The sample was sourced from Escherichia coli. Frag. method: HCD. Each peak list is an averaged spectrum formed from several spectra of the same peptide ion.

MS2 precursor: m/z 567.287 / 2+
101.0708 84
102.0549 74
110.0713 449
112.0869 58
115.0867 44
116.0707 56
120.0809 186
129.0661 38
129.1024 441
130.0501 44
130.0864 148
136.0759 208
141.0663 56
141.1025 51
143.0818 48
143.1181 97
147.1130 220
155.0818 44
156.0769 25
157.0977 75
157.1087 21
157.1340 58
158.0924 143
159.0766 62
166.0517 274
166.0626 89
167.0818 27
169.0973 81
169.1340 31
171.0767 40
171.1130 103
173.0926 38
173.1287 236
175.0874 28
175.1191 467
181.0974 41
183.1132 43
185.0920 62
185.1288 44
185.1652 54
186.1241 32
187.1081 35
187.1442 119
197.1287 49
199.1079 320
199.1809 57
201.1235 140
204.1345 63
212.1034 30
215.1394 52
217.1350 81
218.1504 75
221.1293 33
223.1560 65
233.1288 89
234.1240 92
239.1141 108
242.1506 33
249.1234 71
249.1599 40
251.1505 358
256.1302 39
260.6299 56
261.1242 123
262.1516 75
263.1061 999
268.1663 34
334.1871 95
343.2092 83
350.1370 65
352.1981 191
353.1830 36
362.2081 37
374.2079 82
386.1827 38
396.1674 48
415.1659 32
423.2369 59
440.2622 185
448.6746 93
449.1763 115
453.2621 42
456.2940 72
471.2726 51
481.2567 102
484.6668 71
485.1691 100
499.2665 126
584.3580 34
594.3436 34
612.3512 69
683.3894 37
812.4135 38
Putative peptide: IHTFIATSPM[Oxidation] [0.99]
Molecular formula: C51H80N12O15S
Theoretical neutral mass: 1132.5587 Da
Explained intensity: 38%
Protein match: 2-isopropylmalate synthase (leuA, P09151)
Peak labels: y1-CH4SO = 102.0549; imm H = 110.0713; imm F = 120.0809; y1 = 166.0517; y2-CH4SO = 199.1079; a2 = 223.1560; b2 = 251.1505; y2 = 263.1061; b3-H2O = 334.1871; y3 = 350.1370; b3 = 352.1981; internal TFI = 362.2081; internal HTF = 386.1827; a4 = 471.2726; b4-H2O = 481.2567; b4 = 499.2665; a5 = 584.3580; b5-H2O = 594.3436; b5 = 612.3512; b6 = 683.3894